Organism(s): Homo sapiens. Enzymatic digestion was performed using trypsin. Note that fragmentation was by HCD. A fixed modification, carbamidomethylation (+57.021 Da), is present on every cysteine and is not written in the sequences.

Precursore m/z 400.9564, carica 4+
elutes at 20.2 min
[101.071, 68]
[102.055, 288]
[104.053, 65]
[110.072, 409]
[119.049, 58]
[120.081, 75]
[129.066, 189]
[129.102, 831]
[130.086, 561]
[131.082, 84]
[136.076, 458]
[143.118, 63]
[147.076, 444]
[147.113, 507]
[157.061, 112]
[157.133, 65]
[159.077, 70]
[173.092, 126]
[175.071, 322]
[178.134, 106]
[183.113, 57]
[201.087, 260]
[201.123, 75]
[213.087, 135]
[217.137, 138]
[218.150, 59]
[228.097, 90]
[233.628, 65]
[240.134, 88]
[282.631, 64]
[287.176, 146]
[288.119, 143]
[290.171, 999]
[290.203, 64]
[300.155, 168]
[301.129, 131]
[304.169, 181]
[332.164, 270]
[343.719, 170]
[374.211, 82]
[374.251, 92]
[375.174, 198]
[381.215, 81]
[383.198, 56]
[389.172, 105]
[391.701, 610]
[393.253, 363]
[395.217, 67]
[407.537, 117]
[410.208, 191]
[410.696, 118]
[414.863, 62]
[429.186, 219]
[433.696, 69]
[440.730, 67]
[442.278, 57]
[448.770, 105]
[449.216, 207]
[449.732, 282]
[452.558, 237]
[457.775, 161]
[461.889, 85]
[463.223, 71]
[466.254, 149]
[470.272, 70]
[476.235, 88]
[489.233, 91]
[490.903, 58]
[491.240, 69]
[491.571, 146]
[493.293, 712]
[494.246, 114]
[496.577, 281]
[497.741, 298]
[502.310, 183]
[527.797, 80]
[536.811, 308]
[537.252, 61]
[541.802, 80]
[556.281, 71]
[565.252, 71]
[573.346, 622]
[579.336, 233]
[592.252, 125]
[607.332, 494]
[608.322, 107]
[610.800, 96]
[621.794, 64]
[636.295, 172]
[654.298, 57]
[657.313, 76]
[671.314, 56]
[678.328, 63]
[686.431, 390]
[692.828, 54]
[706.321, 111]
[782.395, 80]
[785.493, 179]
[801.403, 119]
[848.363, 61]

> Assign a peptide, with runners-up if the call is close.
1. IAREHPDMRNYAK	0.99

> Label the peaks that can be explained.
  129.10 y1-H2O
  391.70 y6^2+
  130.09 y1-NH3
  147.11 y1
  607.33 b5
  136.08 immonium Y
  110.07 immonium H
  497.74 y8^2+
  102.06 immonium E
  496.58 y12^3+
  332.16 y8^3+
  579.34 a5
  449.22 y7^2+
  410.21 b7^2+
  304.17 b5^2+
  801.40 b7-H2O
  407.54 b10^3+
  494.25 internal-AREH
  610.80 b10^2+
  489.23 y8-NH3^2+
  461.89 b11^3+
  381.22 y3
  782.40 y6
  201.12 y2-NH3
  565.25 internal-MRNY
  470.27 b4
  157.13 a2
  104.05 immonium M
  621.79 y10-H2O^2+
  218.15 y2
  442.28 a4

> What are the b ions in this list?
b4, b5, b7, b10 and b11.

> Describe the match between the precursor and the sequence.
The calculated m/z comes out at 400.9558, for an error of +1.6 ppm.

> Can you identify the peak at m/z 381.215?
m/z 381.215, ion y3, the last 3 residues (YAK), charge 1+.